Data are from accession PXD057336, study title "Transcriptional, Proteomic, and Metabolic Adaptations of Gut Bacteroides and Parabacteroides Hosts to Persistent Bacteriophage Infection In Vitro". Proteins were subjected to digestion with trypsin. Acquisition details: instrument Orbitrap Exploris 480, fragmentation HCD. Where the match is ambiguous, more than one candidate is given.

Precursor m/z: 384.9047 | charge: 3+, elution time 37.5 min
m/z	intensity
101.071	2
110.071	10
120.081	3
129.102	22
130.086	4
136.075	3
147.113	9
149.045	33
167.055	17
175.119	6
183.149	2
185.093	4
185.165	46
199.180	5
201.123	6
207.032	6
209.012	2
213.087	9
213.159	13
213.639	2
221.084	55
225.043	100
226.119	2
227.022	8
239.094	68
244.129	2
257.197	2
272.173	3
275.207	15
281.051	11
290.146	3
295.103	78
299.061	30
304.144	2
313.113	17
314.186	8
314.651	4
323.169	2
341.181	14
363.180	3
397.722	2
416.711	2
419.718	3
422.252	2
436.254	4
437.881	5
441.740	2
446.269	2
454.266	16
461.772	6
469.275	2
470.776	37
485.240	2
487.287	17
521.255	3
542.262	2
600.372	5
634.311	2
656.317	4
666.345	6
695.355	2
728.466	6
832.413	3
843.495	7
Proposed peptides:
* LVPDKIPDKK, 0.99
Modifications: none
Formula: C53H93N13O15
Monoisotopic mass: 1151.6914 Da
Precursor mass error: +0.7 ppm
Matched intensity: 31%
Backbone bonds with an ion: 7 of 9
Peak identities: 147.11 [y1+], 275.21 [y2+], 487.29 [y4+], 600.37 [y5+], 728.47 [y6+], 843.50 [y7+], 422.25 [y7++], 470.78 [y8++], 314.19 [y8+++], 213.16 [b2+], 129.10 [y1-H2O+], 130.09 [y1-NH3+], 257.20 [y2-H2O+], 469.28 [y4-H2O+], 461.77 [y8-H2O++], 185.17 [a2+], 341.18 [internal-PDK], 454.27 [internal-PDKI], 666.35 [internal-PDKIPD]